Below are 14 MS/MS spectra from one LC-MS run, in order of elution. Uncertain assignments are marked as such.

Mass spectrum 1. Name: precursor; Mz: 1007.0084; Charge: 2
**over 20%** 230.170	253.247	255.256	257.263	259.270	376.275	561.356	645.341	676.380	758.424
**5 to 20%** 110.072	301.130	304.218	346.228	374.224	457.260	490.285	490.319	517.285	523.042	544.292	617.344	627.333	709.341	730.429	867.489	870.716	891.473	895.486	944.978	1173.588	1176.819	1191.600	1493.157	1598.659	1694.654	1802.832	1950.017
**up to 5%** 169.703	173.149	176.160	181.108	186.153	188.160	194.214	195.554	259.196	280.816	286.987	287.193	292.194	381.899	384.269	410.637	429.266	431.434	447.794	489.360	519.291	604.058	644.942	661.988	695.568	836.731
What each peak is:
| m/z | ion |
|---|---|
| 376.275 | y1 +K(tmt) |
| 490.319 | y2 +N |
| 561.356 | y3 +A |
| 676.380 | y4 +N(deam) |
| 891.473 | y6 +NT |
| 1191.600 | y8 +HY |
| 287.193 | b1 +(tmt)-G |
| 374.224 | b2 +S |
| 709.341 | b5 +M(ox)ST |
| 1173.588 | y8-H2O |
| 457.260 | b3-CH4SO |
| 544.292 | b4-CH4SO |
| 645.341 | b5-CH4SO |
| 758.424 | b6-CH4SO |
| 895.486 | b7-CH4SO |
| 259.196 | a1 |
| 346.228 | a2 |
| 110.072 | imm. H |
| 230.170 | whole tag |
Top hit: (tmt)-GSM(ox)STIHYNTN(deam)ANK(tmt) (99%)
Modified residues: a TMT 6/10/11-plex tag on the N-terminus, oxidation on M3, deamidation on N11 and a TMT 6/10/11-plex tag on K14
Protein: p54 protein (p54, O49927)
Measured neutral mass: 2012.002 Da

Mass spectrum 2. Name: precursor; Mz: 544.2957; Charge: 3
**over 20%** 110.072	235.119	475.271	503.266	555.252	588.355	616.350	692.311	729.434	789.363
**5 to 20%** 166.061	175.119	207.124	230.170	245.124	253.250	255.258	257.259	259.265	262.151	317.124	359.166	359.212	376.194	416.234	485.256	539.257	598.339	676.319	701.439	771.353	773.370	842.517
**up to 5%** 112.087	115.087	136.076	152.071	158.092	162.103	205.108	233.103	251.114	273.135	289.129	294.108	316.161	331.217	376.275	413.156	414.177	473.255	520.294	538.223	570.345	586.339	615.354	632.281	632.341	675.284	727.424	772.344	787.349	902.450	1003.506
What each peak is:
| m/z | ion |
|---|---|
| 175.119 | y1 +R |
| 262.151 | y2 +S |
| 376.194 | y3 +N |
| 539.257 | y4 +Y |
| 692.311 | y5 +H(ox) |
| 789.363 | y6 +P |
| 902.450 | y7 +L |
| 359.212 | b1 +(tmt)-E |
| 416.234 | b2 +G |
| 503.266 | b3 +S |
| 616.350 | b4 +L |
| 729.434 | b5 +L |
| 842.517 | b6 +L |
| 158.092 | y1-NH3 |
| 245.124 | y2-NH3 |
| 359.166 | y3-NH3 |
| 675.284 | y5-NH3 |
| 771.353 | y6-H2O |
| 772.344 | y6-NH3 |
| 485.256 | b3-H2O |
| 598.339 | b4-H2O |
| 331.217 | a1 |
| 475.271 | a3 |
| 588.355 | a4 |
| 701.439 | a5 |
| 251.114 | internal PH(ox) |
| 289.129 | internal H(ox)Y-CO |
| 317.124 | internal H(ox)Y |
| 414.177 | internal PH(ox)Y |
| 110.072 | imm. H |
| 112.087 | imm. R-NH3 |
| 136.076 | imm. Y |
| 230.170 | whole tag |
Top hit: (tmt)-EGSLLLPH(ox)YNSR (35%); alternatively (tmt)-EGSILLPH(ox)YNSR (35%)
Measured neutral mass: 1629.865 Da

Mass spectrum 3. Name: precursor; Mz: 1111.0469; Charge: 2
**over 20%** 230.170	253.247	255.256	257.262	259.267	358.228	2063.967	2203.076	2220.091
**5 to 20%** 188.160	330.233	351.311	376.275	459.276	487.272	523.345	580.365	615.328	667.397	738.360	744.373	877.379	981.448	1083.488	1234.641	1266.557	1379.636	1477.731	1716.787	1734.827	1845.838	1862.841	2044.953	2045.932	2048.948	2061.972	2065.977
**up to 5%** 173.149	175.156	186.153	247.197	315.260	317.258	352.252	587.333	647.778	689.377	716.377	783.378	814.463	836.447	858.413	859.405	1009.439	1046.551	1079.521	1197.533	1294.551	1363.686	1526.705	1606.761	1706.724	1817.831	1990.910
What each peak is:
| m/z | ion |
|---|---|
| 376.275 | y1 +K(tmt) |
| 523.345 | y2 +F |
| 580.365 | y3 +G |
| 667.397 | y4 +S |
| 814.463 | y5 +F |
| 1363.686 | y10 |
| 1477.731 | y11 +N |
| 1606.761 | y12 +E |
| 1734.827 | y13 +Q |
| 358.228 | b1 +(tmt)-Q |
| 487.272 | b2 +E |
| 615.328 | b3 +Q |
| 744.373 | b4 +E |
| 858.413 | b5 +N |
| 1009.439 | b6 +E(na) |
| 1294.551 | b9 +GNN |
| 1845.838 | b14 |
| 859.405 | y13-NH3 2+ |
| 330.233 | a1 |
| 459.276 | a2 |
| 587.333 | a3 |
| 716.377 | a4 |
| 981.448 | a6 |
| 1266.557 | a9 |
| 1817.831 | a14 |
| 230.170 | whole tag |
Top hit: (tmt)-QEQENEGNNIFSGFK(tmt) with a sodium ion in place of a proton (+21.982 Da) (unlocalised) (90%)
Measured neutral mass: 2220.079 Da

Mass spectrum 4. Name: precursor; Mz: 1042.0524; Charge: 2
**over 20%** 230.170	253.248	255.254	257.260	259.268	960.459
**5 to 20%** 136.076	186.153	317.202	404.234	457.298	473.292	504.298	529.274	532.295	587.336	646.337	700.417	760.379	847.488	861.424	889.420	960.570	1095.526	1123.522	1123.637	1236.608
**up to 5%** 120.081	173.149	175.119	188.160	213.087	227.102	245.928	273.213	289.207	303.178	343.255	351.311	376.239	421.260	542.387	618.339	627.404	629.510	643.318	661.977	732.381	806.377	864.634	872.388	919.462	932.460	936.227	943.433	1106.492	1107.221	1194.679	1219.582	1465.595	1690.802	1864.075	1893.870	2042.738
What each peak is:
| m/z | ion |
|---|---|
| 473.292 | y2 +D(-h2o)K(tmt) |
| 587.336 | y3 +N |
| 700.417 | y4 +I |
| 847.488 | y5 +F |
| 960.570 | y6 +L |
| 1123.637 | y7 +Y |
| 1194.679 | y8 +A |
| 317.202 | b1 +(tmt)-S |
| 404.234 | b2 +S |
| 532.295 | b3 +Q |
| 646.337 | b4 +N |
| 760.379 | b5 +N |
| 889.420 | b6 +E |
| 960.459 | b7 +A |
| 1123.522 | b8 +Y |
| 1236.608 | b9 +L |
| 872.388 | b6-NH3 |
| 943.433 | b7-NH3 |
| 1106.492 | b8-NH3 |
| 1219.582 | b9-NH3 |
| 1690.802 | b13-NH3 |
| 289.207 | a1 |
| 376.239 | a2 |
| 504.298 | a3 |
| 618.339 | a4 |
| 732.381 | a5 |
| 861.424 | a6 |
| 932.460 | a7 |
| 1095.526 | a8 |
| 120.081 | imm. F |
| 136.076 | imm. Y |
| 230.170 | whole tag |
Top hit: (tmt)-SSQNNEAYLFIND(-h2o)K(tmt) (90%)
Modified residues: a TMT 6/10/11-plex tag on the N-terminus, dehydration on D13 and a TMT 6/10/11-plex tag on K14
Protein: Albumin-2 (P08688)
Measured neutral mass: 2082.090 Da

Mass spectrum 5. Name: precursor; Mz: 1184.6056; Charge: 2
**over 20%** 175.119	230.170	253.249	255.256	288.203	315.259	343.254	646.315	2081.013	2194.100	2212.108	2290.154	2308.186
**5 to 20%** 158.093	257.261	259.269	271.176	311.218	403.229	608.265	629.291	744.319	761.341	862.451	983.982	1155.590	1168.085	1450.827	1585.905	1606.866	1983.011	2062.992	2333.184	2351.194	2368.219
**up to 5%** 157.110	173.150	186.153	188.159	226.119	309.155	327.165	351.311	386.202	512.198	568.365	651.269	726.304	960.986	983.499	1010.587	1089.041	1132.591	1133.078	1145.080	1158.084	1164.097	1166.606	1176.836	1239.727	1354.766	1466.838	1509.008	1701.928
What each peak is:
| m/z | ion |
|---|---|
| 175.119 | y1 +R |
| 288.203 | y2 +L |
| 403.229 | y3 +D |
| 646.315 | y5 +NE |
| 343.254 | b1 +(tmt)-L |
| 568.365 | b4 +PAG |
| 983.499 | b16 2+ |
| 2081.013 | b17 +D |
| 2194.100 | b18 +L |
| 157.110 | y1-H2O |
| 158.093 | y1-NH3 |
| 271.176 | y2-NH3 |
| 386.202 | y3-NH3 |
| 629.291 | y5-NH3 |
| 2062.992 | b17-H2O |
| 1089.041 | b18-NH3 2+ |
| 315.259 | a1 |
| 2368.219 | p |
| 226.119 | internal PAG |
| 327.165 | internal PAGT |
| 230.170 | whole tag |
Top hit: (tmt)-LPAGTIAYLANRDDNEDLR with a sodium ion in place of a proton (+21.982 Da) (unlocalised) (40%)
Measured neutral mass: 2367.197 Da

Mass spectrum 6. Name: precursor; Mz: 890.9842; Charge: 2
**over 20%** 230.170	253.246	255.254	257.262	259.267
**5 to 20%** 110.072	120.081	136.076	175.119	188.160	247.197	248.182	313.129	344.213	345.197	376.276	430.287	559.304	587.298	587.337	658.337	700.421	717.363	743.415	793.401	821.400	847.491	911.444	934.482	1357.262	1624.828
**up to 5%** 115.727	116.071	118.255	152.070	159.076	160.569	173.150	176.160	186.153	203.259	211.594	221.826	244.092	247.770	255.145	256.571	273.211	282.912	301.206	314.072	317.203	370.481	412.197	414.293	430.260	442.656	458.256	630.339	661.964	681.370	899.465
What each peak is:
| m/z | ion |
|---|---|
| 376.276 | y1 +K(tmt) |
| 587.337 | y3 +ND(-h2o) |
| 700.421 | y4 +I |
| 847.491 | y5 +F |
| 344.213 | b1 +(tmt)-N |
| 458.256 | b2 +N |
| 587.298 | b3 +E |
| 658.337 | b4 +A |
| 821.400 | b5 +Y |
| 934.482 | b6 +L |
| 430.260 | a2 |
| 559.304 | a3 |
| 630.339 | a4 |
| 793.401 | a5 |
| 120.081 | imm. F |
| 136.076 | imm. Y |
| 230.170 | whole tag |
Top hit: (tmt)-NNEAYLFIND(-h2o)K(tmt) (90%)
Modified residues: a TMT 6/10/11-plex tag on the N-terminus, dehydration on D10 and a TMT 6/10/11-plex tag on K11
Measured neutral mass: 1779.954 Da

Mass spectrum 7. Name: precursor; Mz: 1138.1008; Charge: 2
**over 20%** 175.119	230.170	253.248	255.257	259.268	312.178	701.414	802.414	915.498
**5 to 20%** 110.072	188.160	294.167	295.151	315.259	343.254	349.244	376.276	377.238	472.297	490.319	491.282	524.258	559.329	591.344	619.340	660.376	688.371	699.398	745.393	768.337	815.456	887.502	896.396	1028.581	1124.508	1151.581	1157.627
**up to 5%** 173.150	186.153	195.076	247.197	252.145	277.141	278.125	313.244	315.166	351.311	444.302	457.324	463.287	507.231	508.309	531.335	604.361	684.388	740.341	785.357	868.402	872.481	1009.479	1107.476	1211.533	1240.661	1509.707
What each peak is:
| m/z | ion |
|---|---|
| 376.276 | y1 +K(tmt) |
| 490.319 | y2 +N |
| 604.361 | y3 +N |
| 701.414 | y4 +P |
| 815.456 | y5 +N |
| 343.254 | b1 +(tmt)-I |
| 472.297 | b2 +E |
| 559.329 | b3 +S |
| 688.371 | b4 +E |
| 745.393 | b5 +G |
| 802.414 | b6 +G |
| 915.498 | b7 +L |
| 1028.581 | b8 +I |
| 1157.627 | b9 +E |
| 684.388 | y4-NH3 |
| 1240.661 | b10-H2O |
| 315.259 | a1 |
| 444.302 | a2 |
| 531.335 | a3 |
| 660.376 | a4 |
| 887.502 | a7 |
| 230.170 | whole tag |
Top hit: (tmt)-IESEGGLIETW(ox)NPNNK(tmt) (75%)
Measured neutral mass: 2274.187 Da

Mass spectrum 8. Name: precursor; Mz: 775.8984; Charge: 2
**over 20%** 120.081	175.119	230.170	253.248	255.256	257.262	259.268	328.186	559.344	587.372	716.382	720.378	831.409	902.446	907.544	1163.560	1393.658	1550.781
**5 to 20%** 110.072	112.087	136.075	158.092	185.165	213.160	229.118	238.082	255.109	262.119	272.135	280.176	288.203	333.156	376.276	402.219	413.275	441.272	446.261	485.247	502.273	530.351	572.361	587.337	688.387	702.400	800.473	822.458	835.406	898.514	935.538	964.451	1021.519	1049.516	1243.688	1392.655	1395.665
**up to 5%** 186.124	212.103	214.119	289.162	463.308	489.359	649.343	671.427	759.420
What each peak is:
| m/z | ion |
|---|---|
| 175.119 | y1 +R |
| 289.162 | y2 +N |
| 502.273 | y4 +NV |
| 649.343 | y5 +F |
| 720.378 | y6 +A |
| 835.406 | y7 +D |
| 964.451 | y8 +E |
| 587.337 | b3 +(tmt)-D(-h2o)FL |
| 716.382 | b4 +E |
| 831.409 | b5 +D |
| 902.446 | b6 +A |
| 1049.516 | b7 +F |
| 1163.560 | b8 +N |
| 158.092 | y1-NH3 |
| 272.135 | y2-NH3 |
| 485.247 | y4-NH3 |
| 446.261 | a2 |
| 559.344 | a3 |
| 688.387 | a4 |
| 1021.519 | a7 |
| 1550.781 | p |
| 333.156 | internal AFN |
| 112.087 | imm. R-NH3 |
| 120.081 | imm. F |
| 230.170 | whole tag |
Top hit: (tmt)-D(-h2o)FLEDAFNVNR (85%)
Modified residues: a TMT 6/10/11-plex tag on the N-terminus and dehydration on D1
Measured neutral mass: 1549.782 Da

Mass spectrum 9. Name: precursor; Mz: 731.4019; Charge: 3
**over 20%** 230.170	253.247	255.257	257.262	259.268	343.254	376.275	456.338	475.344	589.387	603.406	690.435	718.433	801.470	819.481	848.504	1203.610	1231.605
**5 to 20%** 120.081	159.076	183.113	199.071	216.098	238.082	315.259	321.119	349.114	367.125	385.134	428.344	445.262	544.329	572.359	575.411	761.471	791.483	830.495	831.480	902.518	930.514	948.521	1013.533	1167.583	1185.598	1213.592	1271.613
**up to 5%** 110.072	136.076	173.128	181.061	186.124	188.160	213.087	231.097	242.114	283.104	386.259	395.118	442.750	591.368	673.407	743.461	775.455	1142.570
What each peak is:
| m/z | ion |
|---|---|
| 376.275 | y1 +K(tmt) |
| 475.344 | y2 +V |
| 589.387 | y3 +N |
| 690.435 | y4 +T |
| 761.471 | y5 +A |
| 848.504 | y6 +S |
| 343.254 | b1 +(tmt)-I |
| 456.338 | b2 +L |
| 603.406 | b3 +F |
| 718.433 | b4 +D |
| 819.481 | b5 +T |
| 948.521 | b6 +E |
| 1231.605 | b9 +D(-h2o)GE |
| 572.359 | y3-NH3 |
| 673.407 | y4-NH3 |
| 743.461 | y5-H2O |
| 830.495 | y6-H2O |
| 831.480 | y6-NH3 |
| 801.470 | b5-H2O |
| 930.514 | b6-H2O |
| 1213.592 | b9-H2O |
| 315.259 | a1 |
| 428.344 | a2 |
| 575.411 | a3 |
| 791.483 | a5 |
| 1203.610 | a9 |
| 159.076 | internal SA |
| 213.087 | internal TE-H2O |
| 216.098 | internal TN |
| 231.097 | internal TE |
| 385.134 | internal TED(-h2o)G |
| 120.081 | imm. F |
| 230.170 | whole tag |
Top hit: (tmt)-ILFDTED(-h2o)GEISATNVK(tmt) (60%); alternatively (tmt)-ILFDTEDGE(-h2o)ISATNVK(tmt) (25%)
Protein: Cupin type-1 domain-containing protein (KIW84_024656, A0A9D5BCZ9)
Measured neutral mass: 2191.184 Da

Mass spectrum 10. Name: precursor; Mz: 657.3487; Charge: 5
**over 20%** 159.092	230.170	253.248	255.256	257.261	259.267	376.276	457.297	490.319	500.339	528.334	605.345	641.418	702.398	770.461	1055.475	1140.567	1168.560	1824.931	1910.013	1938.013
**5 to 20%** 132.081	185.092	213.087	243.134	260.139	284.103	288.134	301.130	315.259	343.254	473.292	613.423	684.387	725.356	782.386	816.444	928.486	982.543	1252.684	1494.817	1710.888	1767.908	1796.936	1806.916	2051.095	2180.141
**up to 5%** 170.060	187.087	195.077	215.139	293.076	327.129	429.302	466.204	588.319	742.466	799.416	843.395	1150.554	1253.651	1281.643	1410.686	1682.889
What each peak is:
| m/z | ion |
|---|---|
| 376.276 | y1 +K(tmt) |
| 490.319 | y2 +N |
| 605.345 | y3 +N(deam) |
| 702.398 | y4 +P |
| 816.444 | y5 +N |
| 343.254 | b1 +(tmt)-L |
| 457.297 | b2 +N |
| 528.334 | b3 +A |
| 641.418 | b4 +L |
| 770.461 | b5 +E |
| 982.543 | b7 +PD |
| 1252.684 | b9 +NR |
| 1494.817 | b11 +IE |
| 1710.888 | b13 +SE |
| 1767.908 | b14 +G |
| 1824.931 | b15 +G |
| 1938.013 | b16 +L |
| 2051.095 | b17 +I |
| 2180.141 | b18 +E |
| 473.292 | y2-NH3 |
| 588.319 | y3-NH3 |
| 684.387 | y4-H2O |
| 799.416 | y5-NH3 |
| 1806.916 | b15-H2O |
| 315.259 | a1 |
| 429.302 | a2 |
| 500.339 | a3 |
| 613.423 | a4 |
| 742.466 | a5 |
| 1682.889 | a13 |
| 1796.936 | a15 |
| 1910.013 | a16 |
| 185.092 | internal PD-CO |
| 213.087 | internal PD |
| 215.139 | internal LE-CO |
| 243.134 | internal LE |
| 260.139 | internal TW-CO |
| 288.134 | internal TW |
| 301.130 | internal WN |
| 327.129 | internal PDN |
| 725.356 | internal PDNRIE |
| 159.092 | imm. W |
| 230.170 | whole tag |
Top hit: (tmt)-LNALEPDNRIESEGGLIETWNPN(deam)NK(tmt) (99%)
Modified residues: a TMT 6/10/11-plex tag on the N-terminus, deamidation on N23 and a TMT 6/10/11-plex tag on K25
Protein: Legumin A2 (LEGA2, P15838)
Measured neutral mass: 3281.707 Da

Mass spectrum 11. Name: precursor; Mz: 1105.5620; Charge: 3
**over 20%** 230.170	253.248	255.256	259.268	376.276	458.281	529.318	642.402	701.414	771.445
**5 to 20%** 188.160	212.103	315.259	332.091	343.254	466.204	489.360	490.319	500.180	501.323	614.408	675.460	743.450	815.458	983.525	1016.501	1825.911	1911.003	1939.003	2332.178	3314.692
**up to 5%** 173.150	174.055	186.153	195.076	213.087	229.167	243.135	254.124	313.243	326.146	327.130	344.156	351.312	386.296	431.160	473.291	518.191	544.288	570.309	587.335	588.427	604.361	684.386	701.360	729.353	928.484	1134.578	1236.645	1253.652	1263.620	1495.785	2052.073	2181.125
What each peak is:
| m/z | ion |
|---|---|
| 376.276 | y1 +K(tmt) |
| 490.319 | y2 +N |
| 604.361 | y3 +N |
| 701.414 | y4 +P |
| 815.458 | y5 +N |
| 1134.578 | y7 +TW(diox) |
| 1263.620 | y8 +E |
| 2332.178 | y18 |
| 343.254 | b1 +(tmt)-L |
| 458.281 | b2 +D |
| 529.318 | b3 +A |
| 642.402 | b4 +L |
| 771.445 | b5 +E |
| 983.525 | b7 +PD |
| 1495.785 | b11 |
| 1825.911 | b15 |
| 1939.003 | b16 +L |
| 2052.073 | b17 +I |
| 2181.125 | b18 +E |
| 473.291 | y2-NH3 |
| 587.335 | y3-NH3 |
| 684.386 | y4-NH3 |
| 1016.501 | y6-NH3 |
| 1236.645 | b9-NH3 |
| 315.259 | a1 |
| 501.323 | a3 |
| 614.408 | a4 |
| 743.450 | a5 |
| 1911.003 | a16 |
| 3314.692 | p |
| 212.103 | internal NP |
| 213.087 | internal PD |
| 243.135 | internal LE |
| 326.146 | internal NPN |
| 327.130 | internal PDN |
| 230.170 | whole tag |
Top hit: (tmt)-LDALEPDNRIESEGGLIETW(diox)NPNNK(tmt) (90%)
Modified residues: a TMT 6/10/11-plex tag on the N-terminus, dioxidation on W20 and a TMT 6/10/11-plex tag on K25
Measured neutral mass: 3313.664 Da

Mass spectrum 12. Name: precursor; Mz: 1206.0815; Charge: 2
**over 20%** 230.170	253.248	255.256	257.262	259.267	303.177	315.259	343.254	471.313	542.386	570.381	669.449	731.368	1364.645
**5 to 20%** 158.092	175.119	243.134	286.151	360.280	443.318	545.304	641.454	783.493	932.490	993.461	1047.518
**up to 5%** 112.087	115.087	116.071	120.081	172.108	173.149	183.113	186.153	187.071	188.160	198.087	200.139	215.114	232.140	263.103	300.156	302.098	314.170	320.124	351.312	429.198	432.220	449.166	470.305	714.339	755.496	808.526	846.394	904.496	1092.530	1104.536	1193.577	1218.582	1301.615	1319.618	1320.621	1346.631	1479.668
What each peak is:
| m/z | ion |
|---|---|
| 175.119 | y1 +R |
| 232.140 | y2 +G |
| 303.177 | y3 +A |
| 432.220 | y4 +E |
| 545.304 | y5 +L |
| 731.368 | y7 +GE |
| 846.394 | y8 +D |
| 993.461 | y9 +F |
| 1092.530 | y10 +V |
| 1193.577 | y11 +T |
| 1364.645 | y13 +GN |
| 1479.668 | y14 +N[+0.9840] |
| 343.254 | b1 +[+229.1629]-L |
| 471.313 | b2 +Q |
| 570.381 | b3 +V |
| 669.449 | b4 +V |
| 783.493 | b5 +N |
| 932.490 | b6 +C[+45.9877] |
| 1047.518 | b7 +N[+0.9840] |
| 1104.536 | b8 +G |
| 1218.582 | b9 +N |
| 1319.618 | b10 +T |
| 158.092 | y1-NH3 |
| 215.114 | y2-NH3 |
| 286.151 | y3-NH3 |
| 714.339 | y7-NH3 |
| 1346.631 | y13-H2O |
| 1301.615 | b10-H2O |
| 315.259 | a1 |
| 443.318 | a2 |
| 542.386 | a3 |
| 641.454 | a4 |
| 755.496 | a5 |
| 904.496 | a6 |
| 187.071 | internal GE |
| 243.134 | internal EL |
| 263.103 | internal FD |
| 300.156 | internal GEL |
| 302.098 | internal DGE |
| 314.170 | internal LEA |
| 320.124 | internal FDG |
| 429.198 | internal GELE |
| 449.166 | internal FDGE |
| 112.087 | imm. R-NH3 |
| 120.081 | imm. F |
| 230.170 | whole tag |
| 1320.621 | b10 isotope |
Top hit: [+229.1629]-LQVVNC[+45.9877]N[+0.9840]GNTVFDGELEAGR (90%)
Measured neutral mass: 2410.148 Da

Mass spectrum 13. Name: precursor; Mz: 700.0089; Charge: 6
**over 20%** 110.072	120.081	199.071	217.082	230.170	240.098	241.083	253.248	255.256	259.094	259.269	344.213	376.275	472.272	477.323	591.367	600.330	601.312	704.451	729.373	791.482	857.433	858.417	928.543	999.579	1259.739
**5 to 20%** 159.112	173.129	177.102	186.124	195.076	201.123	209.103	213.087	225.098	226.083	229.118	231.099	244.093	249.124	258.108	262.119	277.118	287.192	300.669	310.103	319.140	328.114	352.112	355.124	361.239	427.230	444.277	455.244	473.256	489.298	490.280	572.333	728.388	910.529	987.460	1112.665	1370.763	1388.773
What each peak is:
| m/z | ion |
|---|---|
| 376.275 | y1 +K(tmt) |
| 477.323 | y2 +T |
| 591.367 | y3 +N |
| 704.451 | y4 +L |
| 791.482 | y5 +S |
| 928.543 | y6 +H |
| 999.579 | y7 +A |
| 1112.665 | y8 +L |
| 1259.739 | y9 +F |
| 1388.773 | y10 +E |
| 287.192 | b1 +(tmt)-G |
| 344.213 | b2 +G |
| 472.272 | b3 +Q |
| 600.330 | b4 +Q |
| 729.373 | b5 +Q(deam) |
| 858.417 | b6 +E |
| 987.460 | b7 +E |
| 910.529 | y6-H2O |
| 1370.763 | y10-H2O |
| 455.244 | b3-NH3 |
| 444.277 | a3 |
| 572.333 | a4 |
| 173.129 | internal LS-CO |
| 199.071 | internal ES-H2O |
| 201.123 | internal LS |
| 209.103 | internal AH |
| 217.082 | internal ES |
| 225.098 | internal HS |
| 226.083 | internal NE-H2O |
| 229.118 | internal VE |
| 231.099 | internal Q(deam)E-CO |
| 241.083 | internal Q(deam)E-H2O |
| 244.093 | internal NE |
| 249.124 | internal EF-CO |
| 258.108 | internal QQ(deam) |
| 259.094 | internal Q(deam)E |
| 262.119 | internal FN |
| 277.118 | internal EF |
| 319.140 | internal GFN |
| 110.072 | imm. H |
| 120.081 | imm. F |
| 230.170 | whole tag |
Top hit: (tmt)-GGQQQ(deam)EEESEEQNEGNSVLSGFNVEFLAHSLNTK(tmt) (40%); alternatively (tmt)-GGQQ(deam)QEEESEEQNEGNSVLSGFNVEFLAHSLNTK(tmt) (10%); alternatively (tmt)-GGQQQEEESEEQN(deam)EGNSVLSGFNVEFLAHSLNTK(tmt) (10%); alternatively (tmt)-GGQQQEEESEEQNEGN(deam)SVLSGFNVEFLAHSLNTK(tmt) (10%)
Measured neutral mass: 4194.010 Da

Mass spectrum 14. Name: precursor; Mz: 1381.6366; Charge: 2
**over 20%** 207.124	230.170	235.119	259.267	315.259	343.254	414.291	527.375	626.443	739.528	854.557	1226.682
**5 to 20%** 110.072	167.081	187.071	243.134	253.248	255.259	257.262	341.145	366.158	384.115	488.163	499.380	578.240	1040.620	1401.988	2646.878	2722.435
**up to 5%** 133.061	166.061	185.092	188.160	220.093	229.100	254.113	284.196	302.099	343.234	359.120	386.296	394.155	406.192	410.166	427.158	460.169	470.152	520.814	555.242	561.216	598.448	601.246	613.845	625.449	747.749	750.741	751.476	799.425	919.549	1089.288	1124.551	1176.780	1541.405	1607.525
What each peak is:
| m/z | ion |
|---|---|
| 133.061 | y1 +N |
| 220.093 | y2 +S |
| 394.155 | y4 +SS |
| 578.240 | y6 +PS |
| 343.254 | b1 +[+229.1629]-I |
| 414.291 | b2 +A |
| 527.375 | b3 +L |
| 626.443 | b4 +V |
| 739.528 | b5 +I |
| 854.557 | b6 +D |
| 1040.620 | b8 +GE |
| 1226.682 | b10 +GE |
| 561.216 | y6-NH3 |
| 315.259 | a1 |
| 386.296 | a2 |
| 499.380 | a3 |
| 598.448 | a4 |
| 167.081 | internal PS-H2O |
| 185.092 | internal PS |
| 187.071 | internal GE |
| 207.124 | internal PH-CO |
| 229.100 | internal MP |
| 235.119 | internal PH |
| 243.134 | internal EL |
| 284.196 | internal ALV |
| 302.099 | internal DGE |
| 359.120 | internal DGEG |
| 366.158 | internal PHM |
| 384.115 | internal C[+45.9877]PH |
| 110.072 | imm. H |
| 230.170 | whole tag |
Top hit: [+229.1629]-IALVIDGEGELEMAC[+45.9877]PHMPSSSSN (90%)
Protein: p54 protein (p54, O49927)
Measured neutral mass: 2761.259 Da

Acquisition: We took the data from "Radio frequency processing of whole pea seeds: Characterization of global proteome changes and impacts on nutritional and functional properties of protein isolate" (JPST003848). Sampled organism(s): Lathyrus oleraceus subsp. oleraceus. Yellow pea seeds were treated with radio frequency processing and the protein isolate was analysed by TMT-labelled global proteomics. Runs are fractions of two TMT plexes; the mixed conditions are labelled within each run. The sample: material: seed protein isolate. The enzyme used for digestion was trypsin. Run on Q Exactive.